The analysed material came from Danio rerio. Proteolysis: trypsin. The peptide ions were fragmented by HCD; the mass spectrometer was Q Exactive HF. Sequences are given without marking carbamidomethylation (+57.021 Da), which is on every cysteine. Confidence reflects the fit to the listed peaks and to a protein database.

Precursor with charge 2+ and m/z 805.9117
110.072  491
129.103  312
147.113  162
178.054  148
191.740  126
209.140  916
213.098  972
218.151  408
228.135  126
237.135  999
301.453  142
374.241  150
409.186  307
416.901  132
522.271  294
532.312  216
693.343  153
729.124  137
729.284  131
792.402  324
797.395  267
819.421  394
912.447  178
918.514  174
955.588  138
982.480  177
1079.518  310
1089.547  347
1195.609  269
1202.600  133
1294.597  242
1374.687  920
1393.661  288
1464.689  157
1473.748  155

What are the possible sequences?
HVGDLGNVTADASGVAK
Reliability: firm, 99%
Next best: none found

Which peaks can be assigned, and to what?
147.11 = y1 +K | 218.15 = y2 +A | 374.24 = y4 +GV | 532.31 = y6 +AS | 819.42 = y9 +TAD | 1089.55 = y12 +GNV | 1374.69 = y15 +GDL | 1473.75 = y16 +V | 237.14 = b2 +HV | 409.19 = b4 +GD | 522.27 = b5 +L | 693.34 = b7 +GN | 792.40 = b8 +V | 1079.52 = b11 +TAD | 1294.60 = b14 +ASG | 1393.66 = b15 +V | 1464.69 = b16 +A | 129.10 = y1-H2O | 209.14 = a2 | 797.40 = parent-NH3++ | 228.14 = internal GVA | 110.07 = imm(H)

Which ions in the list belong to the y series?
y1, y2, y4, y6, y9, y12, y15 and y16.

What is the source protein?
Superoxide dismutase [Cu-Zn] (sod1, O73872), residues 81 to 97.

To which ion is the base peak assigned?
The peak at m/z 237.135 is the ion b2, which here means the first 2 residues (HV), charge 1+.